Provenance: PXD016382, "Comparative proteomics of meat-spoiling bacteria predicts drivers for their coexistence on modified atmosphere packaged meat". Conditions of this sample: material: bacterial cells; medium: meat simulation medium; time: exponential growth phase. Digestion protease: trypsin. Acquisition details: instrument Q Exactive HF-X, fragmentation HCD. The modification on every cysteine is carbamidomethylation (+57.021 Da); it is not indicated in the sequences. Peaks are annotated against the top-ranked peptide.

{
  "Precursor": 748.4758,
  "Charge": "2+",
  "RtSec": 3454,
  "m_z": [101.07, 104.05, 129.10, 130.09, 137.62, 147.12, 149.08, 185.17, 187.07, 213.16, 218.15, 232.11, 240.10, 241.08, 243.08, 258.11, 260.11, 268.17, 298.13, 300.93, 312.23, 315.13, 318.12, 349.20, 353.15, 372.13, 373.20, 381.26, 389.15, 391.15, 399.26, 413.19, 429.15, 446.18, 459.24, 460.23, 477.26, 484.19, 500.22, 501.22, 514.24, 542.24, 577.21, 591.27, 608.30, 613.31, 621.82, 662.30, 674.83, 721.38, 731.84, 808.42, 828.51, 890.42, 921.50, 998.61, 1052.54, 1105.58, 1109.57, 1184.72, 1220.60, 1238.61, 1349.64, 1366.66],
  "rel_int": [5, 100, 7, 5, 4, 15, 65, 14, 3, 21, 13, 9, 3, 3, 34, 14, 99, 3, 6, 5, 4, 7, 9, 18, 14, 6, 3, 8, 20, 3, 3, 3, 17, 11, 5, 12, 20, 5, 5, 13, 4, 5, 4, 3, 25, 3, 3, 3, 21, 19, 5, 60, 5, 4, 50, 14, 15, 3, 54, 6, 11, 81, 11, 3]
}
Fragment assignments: 147.12 y1; 828.51 y8; 998.61 y10; 1184.72 y12; 213.16 b2; 312.23 b3; 399.26 b4; 129.10 y1-H2O; 130.09 y1-NH3; 381.26 b4-H2O; 185.17 a2; 101.07 imm. Q
Peptide call: VIVSVGLAQNLAALK - 0.90
Calculated mass: 1494.9134 Da
Precursor mass error: +15.8 ppm
Matched intensity: 10%
Backbone bonds with an ion: 6 of 14
Likely also present: MQEGMLSLMQMAK, charge 2, m/z 749.36; its peaks: 218.15 y2; 260.11 b2; 349.20 y3; 389.15 b3; 446.18 b4; 477.26 y4; 608.30 y5; 721.38 y6; 808.42 y7; 921.50 y8; 1052.54 y9; 1109.57 y10; 1238.61 y11